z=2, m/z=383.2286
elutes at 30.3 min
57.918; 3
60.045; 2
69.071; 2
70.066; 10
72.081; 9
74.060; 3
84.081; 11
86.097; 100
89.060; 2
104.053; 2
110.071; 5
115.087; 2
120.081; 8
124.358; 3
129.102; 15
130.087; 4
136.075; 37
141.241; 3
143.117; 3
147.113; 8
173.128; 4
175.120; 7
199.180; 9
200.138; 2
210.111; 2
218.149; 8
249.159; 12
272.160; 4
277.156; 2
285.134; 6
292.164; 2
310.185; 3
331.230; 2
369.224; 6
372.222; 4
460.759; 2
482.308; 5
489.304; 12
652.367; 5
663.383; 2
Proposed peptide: LYSALAK (confidence 0.99)
Calculated monoisotopic mass: 764.4432 Da; Precursor mass error: -0.8 ppm; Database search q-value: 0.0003; Stretches of unproven order: S3-A4
Explained peaks:
60.045 → immonium S
84.081 → immonium K-NH3
86.097 → immonium L/I
129.102 → y1-H2O
130.087 → y1-NH3
136.075 → immonium Y
147.113 → y1
200.138 → y2-H2O
218.149 → y2
249.159 → a2
272.160 → int(SAL)
277.156 → b2
331.230 → y3
489.304 → y5
652.367 → y6

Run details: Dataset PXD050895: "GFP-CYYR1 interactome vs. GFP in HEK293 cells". This sample is of Homo sapiens origin. Sample details: strain: HEK293; material: cell lysate; extract: GFP-Trap affinity pull-down. The peptides come from proteins digested with trypsin. MS instrument: Q Exactive HF-X | fragmentation: HCD.